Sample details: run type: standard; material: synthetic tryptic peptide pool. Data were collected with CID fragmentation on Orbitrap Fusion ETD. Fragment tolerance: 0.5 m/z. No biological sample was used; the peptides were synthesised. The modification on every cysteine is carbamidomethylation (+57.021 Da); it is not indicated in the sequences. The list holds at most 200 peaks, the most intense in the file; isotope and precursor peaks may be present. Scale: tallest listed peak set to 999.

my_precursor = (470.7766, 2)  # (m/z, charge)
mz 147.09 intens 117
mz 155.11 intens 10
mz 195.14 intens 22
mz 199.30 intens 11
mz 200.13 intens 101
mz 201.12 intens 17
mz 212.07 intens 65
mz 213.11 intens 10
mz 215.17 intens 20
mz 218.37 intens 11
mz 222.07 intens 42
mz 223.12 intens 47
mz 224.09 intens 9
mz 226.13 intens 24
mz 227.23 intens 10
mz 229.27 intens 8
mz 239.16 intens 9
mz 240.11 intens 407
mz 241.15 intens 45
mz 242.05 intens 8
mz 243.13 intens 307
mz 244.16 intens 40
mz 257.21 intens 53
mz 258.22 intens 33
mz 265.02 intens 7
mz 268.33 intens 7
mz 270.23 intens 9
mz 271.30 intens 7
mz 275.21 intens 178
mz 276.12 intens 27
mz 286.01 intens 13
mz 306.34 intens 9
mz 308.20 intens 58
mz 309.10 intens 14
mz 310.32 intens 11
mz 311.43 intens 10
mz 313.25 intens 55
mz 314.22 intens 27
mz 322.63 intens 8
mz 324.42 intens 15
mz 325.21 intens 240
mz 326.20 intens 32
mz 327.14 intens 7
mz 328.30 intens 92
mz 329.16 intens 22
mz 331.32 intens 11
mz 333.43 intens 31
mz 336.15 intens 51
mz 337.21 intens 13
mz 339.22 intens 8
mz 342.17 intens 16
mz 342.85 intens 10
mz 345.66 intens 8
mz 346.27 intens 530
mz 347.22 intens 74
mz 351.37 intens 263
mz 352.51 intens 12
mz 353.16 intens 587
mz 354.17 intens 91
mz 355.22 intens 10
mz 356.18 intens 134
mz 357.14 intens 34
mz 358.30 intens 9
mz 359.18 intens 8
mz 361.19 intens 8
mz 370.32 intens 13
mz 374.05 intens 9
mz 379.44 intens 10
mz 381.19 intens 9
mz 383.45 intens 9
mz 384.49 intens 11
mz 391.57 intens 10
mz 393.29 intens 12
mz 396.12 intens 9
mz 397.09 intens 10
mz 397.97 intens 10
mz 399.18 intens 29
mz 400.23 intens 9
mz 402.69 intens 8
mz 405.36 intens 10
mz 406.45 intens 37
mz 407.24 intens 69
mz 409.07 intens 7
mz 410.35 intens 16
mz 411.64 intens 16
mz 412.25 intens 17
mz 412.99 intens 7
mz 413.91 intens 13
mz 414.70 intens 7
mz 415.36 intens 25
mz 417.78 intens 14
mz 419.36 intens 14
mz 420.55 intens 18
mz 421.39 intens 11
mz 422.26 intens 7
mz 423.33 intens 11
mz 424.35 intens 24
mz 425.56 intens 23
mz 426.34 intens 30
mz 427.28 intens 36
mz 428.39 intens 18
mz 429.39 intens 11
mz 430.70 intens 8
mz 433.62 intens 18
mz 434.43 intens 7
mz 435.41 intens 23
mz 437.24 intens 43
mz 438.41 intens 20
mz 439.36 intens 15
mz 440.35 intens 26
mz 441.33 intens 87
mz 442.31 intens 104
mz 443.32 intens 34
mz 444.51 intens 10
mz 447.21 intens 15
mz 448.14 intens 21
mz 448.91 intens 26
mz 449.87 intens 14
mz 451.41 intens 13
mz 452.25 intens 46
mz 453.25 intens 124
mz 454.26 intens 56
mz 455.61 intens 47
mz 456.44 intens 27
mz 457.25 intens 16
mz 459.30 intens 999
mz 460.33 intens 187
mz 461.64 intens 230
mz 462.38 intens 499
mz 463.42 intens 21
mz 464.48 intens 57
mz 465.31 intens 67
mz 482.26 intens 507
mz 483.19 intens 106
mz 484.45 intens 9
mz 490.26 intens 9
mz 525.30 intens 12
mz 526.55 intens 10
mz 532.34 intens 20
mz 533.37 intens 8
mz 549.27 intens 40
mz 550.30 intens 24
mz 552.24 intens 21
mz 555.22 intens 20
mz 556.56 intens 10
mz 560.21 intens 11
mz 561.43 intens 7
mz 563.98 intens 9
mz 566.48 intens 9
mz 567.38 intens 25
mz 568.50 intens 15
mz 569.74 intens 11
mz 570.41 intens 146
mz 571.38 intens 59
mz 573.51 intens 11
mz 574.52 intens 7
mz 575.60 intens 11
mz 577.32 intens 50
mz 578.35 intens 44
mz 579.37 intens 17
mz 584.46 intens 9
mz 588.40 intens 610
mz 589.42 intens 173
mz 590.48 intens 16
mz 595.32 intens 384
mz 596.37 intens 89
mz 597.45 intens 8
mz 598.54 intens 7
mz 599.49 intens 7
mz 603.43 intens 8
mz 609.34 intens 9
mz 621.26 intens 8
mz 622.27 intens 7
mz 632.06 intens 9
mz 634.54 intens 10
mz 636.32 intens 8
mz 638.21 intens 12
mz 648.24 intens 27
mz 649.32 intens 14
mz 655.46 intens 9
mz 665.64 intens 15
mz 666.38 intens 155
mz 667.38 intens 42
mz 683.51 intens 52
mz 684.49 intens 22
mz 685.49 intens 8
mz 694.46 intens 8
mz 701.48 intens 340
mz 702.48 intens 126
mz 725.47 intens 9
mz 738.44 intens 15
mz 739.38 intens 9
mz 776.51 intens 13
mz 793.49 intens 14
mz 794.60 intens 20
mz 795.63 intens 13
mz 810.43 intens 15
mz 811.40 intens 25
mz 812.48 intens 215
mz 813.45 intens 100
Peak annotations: 147.09 y1, 212.07 a2, 222.07 b2-H2O, 223.12 b2-NH3, 240.11 b2, 257.21 y2-H2O, 275.21 y2, 325.21 a3, 328.30 y3-H2O, 336.15 b3-NH3, 346.27 y3, 351.37 y6++, 353.16 b3, 354.17 b3 13C, 441.33 y4-H2O, 442.31 y4-NH3, 443.32 y4-NH3 13C, 459.30 y4, 460.33 y4 13C, 461.64 parent-H2O++, 482.26 b4, 483.19 b4 13C, 570.41 y5-H2O, 577.32 b5-H2O, 588.40 y5, 589.42 y5 13C, 595.32 b5, 596.37 b5 13C, 666.38 b6, 667.38 b6 13C, 683.51 y6-H2O, 701.48 y6, 702.48 y6 13C, 812.48 y7-NH3, 813.45 y7-NH3 13C
Call: (-17.03)-QQLELAKK
Posterior probability: 99%
Modified residues: cyclisation to pyroglutamate on the N-terminus | Matched intensity: 65% | Bond coverage: 6 of 7 | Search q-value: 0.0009 | Precursor neutral mass: 939.539 Da